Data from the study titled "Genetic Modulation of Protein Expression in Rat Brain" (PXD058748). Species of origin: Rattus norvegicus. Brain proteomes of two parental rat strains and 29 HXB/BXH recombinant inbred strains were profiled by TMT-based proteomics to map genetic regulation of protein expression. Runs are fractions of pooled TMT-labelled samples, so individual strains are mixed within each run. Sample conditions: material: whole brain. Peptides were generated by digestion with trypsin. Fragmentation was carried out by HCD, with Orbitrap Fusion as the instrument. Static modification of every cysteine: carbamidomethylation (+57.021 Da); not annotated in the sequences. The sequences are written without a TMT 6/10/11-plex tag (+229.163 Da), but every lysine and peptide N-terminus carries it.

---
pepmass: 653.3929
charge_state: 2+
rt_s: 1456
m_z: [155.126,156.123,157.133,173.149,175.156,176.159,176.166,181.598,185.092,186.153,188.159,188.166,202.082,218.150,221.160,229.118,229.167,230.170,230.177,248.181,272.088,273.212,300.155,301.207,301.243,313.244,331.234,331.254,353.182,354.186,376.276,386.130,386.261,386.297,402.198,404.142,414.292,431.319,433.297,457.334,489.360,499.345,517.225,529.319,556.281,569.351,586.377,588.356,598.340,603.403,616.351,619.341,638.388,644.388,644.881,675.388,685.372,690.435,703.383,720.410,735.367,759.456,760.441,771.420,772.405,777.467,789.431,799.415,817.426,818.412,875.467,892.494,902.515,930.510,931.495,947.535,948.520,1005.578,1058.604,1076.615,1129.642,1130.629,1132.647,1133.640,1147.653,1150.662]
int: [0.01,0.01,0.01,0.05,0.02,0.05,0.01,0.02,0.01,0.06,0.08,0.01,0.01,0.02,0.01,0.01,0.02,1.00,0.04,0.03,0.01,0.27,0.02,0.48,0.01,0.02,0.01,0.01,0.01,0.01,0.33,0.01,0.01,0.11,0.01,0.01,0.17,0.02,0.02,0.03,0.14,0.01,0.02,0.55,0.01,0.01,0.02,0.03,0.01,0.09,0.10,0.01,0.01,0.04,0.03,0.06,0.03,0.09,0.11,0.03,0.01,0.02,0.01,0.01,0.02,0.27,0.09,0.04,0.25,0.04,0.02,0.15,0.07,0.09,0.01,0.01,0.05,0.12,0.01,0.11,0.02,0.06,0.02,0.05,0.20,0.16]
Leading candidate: AIDSSNLK
Match confidence: 0.99
Lower-ranked matches: nothing close
Theoretical neutral mass: 1304.7706 Da
Explained intensity: 76%
Backbone bonds with an ion: 7 of 7
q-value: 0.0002
Measured neutral mass: 1304.771 Da
Residues the ladder does not order: none
Peaks accounted for:
ion	m/z
internal SN	202.082
internal ID	229.118
cleaved tag	230.170
a1	273.212
b1	301.207
y1	376.276
a2	386.297
internal SSNL	402.198
internal DSSN	404.142
b2	414.292
y2	489.360
b3	529.319
y3-NH3	586.377
a4	588.356
b4-H2O	598.340
y3	603.403
b4	616.351
p-H2O++	644.388
p-NH3++	644.881
a5	675.388
b5-H2O	685.372
y4	690.435
b5	703.383
y5-H2O	759.456
y5-NH3	760.441
y5	777.467
a6	789.431
b6-H2O	799.415
b6	817.426
y6-NH3	875.467
y6	892.494
a7	902.515
b7	930.510
y7	1005.578